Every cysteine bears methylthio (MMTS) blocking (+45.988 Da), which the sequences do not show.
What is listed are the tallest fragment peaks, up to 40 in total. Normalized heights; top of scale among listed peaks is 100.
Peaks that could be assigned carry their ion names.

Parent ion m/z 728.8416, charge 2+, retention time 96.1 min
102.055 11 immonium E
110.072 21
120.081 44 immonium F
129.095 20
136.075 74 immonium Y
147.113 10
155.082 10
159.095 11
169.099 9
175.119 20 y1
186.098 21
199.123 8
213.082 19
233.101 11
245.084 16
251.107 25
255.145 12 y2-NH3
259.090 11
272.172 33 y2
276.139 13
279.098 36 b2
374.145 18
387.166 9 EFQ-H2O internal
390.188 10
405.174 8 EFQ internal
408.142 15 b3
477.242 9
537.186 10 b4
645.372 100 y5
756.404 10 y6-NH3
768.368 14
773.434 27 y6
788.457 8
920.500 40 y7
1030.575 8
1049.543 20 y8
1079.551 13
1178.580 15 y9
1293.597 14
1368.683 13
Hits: {"YDEEFQPYLPR": "confident"}
Molecular formula: C68H93N15O21
Monoisotopic mass: 1455.6670 Da
Error: +1.1 ppm
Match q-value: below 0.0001
Protein: Exportin-2 (CSE1L, A0A8V0ZVB3)
Protein positions: 299-309
Taxon: Gallus gallus

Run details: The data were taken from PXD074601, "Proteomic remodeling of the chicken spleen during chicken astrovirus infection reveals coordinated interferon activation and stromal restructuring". Source organism: Gallus gallus. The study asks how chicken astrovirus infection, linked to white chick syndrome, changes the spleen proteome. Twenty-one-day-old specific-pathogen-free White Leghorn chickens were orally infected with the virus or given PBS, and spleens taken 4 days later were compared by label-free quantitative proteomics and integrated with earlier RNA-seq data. Spleen homogenized in SDS buffer, FASP digestion with trypsin/LysC after TCEP reduction and MMTS alkylation; nanoAcquity UPLC RP-18 160 min gradient, Q Exactive, data-dependent top-12 MS/MS, label-free quantification. Proteolytic enzyme: trypsin. The mass spectrometer was Q Exactive.